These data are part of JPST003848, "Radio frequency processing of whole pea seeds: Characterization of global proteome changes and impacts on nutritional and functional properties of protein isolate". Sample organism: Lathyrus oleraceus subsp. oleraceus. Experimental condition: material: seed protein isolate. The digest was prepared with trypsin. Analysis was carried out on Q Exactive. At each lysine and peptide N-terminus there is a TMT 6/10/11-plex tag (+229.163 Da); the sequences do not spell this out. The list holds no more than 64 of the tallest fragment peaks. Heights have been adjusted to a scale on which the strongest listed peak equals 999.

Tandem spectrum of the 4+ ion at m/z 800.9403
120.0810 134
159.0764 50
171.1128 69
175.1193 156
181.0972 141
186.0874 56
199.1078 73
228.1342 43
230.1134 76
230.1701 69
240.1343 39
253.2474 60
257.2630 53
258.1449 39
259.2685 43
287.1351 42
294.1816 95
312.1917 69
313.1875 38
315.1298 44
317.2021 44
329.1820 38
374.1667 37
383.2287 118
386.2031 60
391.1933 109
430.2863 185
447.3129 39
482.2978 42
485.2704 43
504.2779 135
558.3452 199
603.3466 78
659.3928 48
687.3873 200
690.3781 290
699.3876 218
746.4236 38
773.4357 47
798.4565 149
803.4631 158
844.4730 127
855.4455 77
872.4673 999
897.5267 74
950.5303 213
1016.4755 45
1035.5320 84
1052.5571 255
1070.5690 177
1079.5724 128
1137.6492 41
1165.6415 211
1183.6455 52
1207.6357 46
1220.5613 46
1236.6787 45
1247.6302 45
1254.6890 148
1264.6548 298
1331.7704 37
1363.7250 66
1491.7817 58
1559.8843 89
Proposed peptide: SLQENAPTLAVVGVTGAVGQEFLSVLSER, probability 0.99
Calculated monoisotopic mass: 3199.7291 Da; Precursor mass error: +0.9 ppm; Matched intensity: 83%; Protein match: aspartate-semialdehyde dehydrogenase (KIW84_070154, A0A9D4VFF3); Protein positions: 35-63
Interpreted peaks:
* 120.0810 = Imm-F
* 159.0764 = internal TG
* 171.1128 = internal AV
* 175.1193 = y(1)
* 181.0972 = internal PT-H2O
* 186.0874 = internal NA
* 199.1078 = internal PT
* 228.1342 = internal GAV
* 230.1134 = internal TGA
* 230.1701 = intact tag
* 240.1343 = internal GVT-H2O
* 258.1449 = internal GVT
* 287.1351 = y(2)-NH3
* 294.1816 = internal PTL-H2O
* 312.1917 = internal PTL
* 315.1298 = internal ENA
* 317.2021 = b(1)
* 329.1820 = internal VTGA
* 374.1667 = y(3)-NH3
* 383.2287 = internal APTL
* 391.1933 = y(3)
* 430.2863 = b(2)
* 482.2978 = internal PTLAV
* 504.2779 = y(4)
* 558.3452 = b(3)
* 603.3466 = y(5)
* 659.3928 = a(4)
* 687.3873 = b(4)
* 690.3781 = y(6)
* 803.4631 = y(7)
* 844.4730 = a(6)
* 855.4455 = b(6)-NH3
* 872.4673 = b(6)
* 950.5303 = y(8)
* 1052.5571 = b(8)-H2O
* 1070.5690 = b(8)
* 1079.5724 = y(9)
* 1165.6415 = b(9)-H2O
* 1183.6455 = b(9)
* 1207.6357 = y(10)
* 1236.6787 = b(10)-H2O
* 1247.6302 = y(11)-NH3
* 1254.6890 = b(10)
* 1264.6548 = y(11)
* 1363.7250 = y(12)
* 1491.7817 = y(14)